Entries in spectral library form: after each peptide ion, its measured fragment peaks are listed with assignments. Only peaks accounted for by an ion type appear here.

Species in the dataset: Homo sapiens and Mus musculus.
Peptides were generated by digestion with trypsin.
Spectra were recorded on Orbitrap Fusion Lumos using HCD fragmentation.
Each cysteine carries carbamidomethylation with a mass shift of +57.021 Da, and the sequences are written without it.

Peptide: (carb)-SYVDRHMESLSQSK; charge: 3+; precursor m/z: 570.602
147.113/103 [y1]
234.145/186 [y2]
276.098/192 [b2-H2O]
401.186/166 [b6++]
449.239/269 [y4]
472.903/80 [y12+++]
522.715/77 [b8-NH3++]
527.257/200 [y13+++]
531.228/147 [b8++]
562.320/88 [y5]
564.600/82 [p-H2O+++]
564.928/754 [p-NH3+++]
566.233/64 [b9-NH3++]
574.744/133 [b9++]
601.802/257 [y10++]
649.352/432 [y6]
650.804/78 [y11-NH3++]
659.315/601 [y11++]
664.306/104 [b5]
665.797/94 [b11-H2O++]
674.803/74 [b11++]
699.844/95 [y12-H2O++]
700.341/112 [y12-NH3++]
708.849/999 [y12++]
760.384/68 [y7-H2O]
778.395/382 [y7]
784.338/111 [b6-NH3]
790.381/430 [y13++]
801.364/229 [b6]
909.435/155 [y8]
Estimated probability: 0.90

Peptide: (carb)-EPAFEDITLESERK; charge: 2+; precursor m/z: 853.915
270.109/158 [b2]
303.214/120 [y2]
316.166/186 [int PAF]
341.146/190 [b3]
392.146/132 [int FED]
445.208/260 [int PAFE]
519.289/281 [y4]
560.235/388 [int PAFED]
648.331/263 [y5]
683.846/150 [y11++]
761.415/261 [y6]
767.891/999 [y13++]
862.462/744 [y7]
975.545/350 [y8]
1090.572/525 [y9]
1219.614/494 [y10]
1220.617/576 [y10 13C]
1366.682/342 [y11]
1437.719/147 [y12]
1438.722/256 [y12 13C]
Estimated probability: 0.90

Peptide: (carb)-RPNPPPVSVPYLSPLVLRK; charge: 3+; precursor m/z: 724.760
200.114/45 [b1]
233.129/207 [int PY-CO]
254.635/64 [b4++]
261.124/244 [int PY]
303.162/158 [b5++]
351.688/81 [b6++]
363.256/66 [y6++]
374.208/122 [int PYL]
401.222/59 [b7++]
406.772/51 [y7++]
411.210/265 [b3]
435.733/232 [b8-H2O++]
444.739/87 [b8++]
461.240/80 [int PYLS]
485.267/110 [b9-H2O++]
508.263/62 [b4]
593.372/557 [y10++]
801.436/134 [b7]
812.535/493 [y7]
870.458/381 [b8-H2O]
888.468/348 [b8]
925.619/331 [y8]
959.542/382 [a9]
970.512/66 [b9-NH3]
987.536/919 [b9]
1088.682/197 [y9]
1185.734/999 [y10]
1247.650/61 [b11]
Estimated probability: 0.85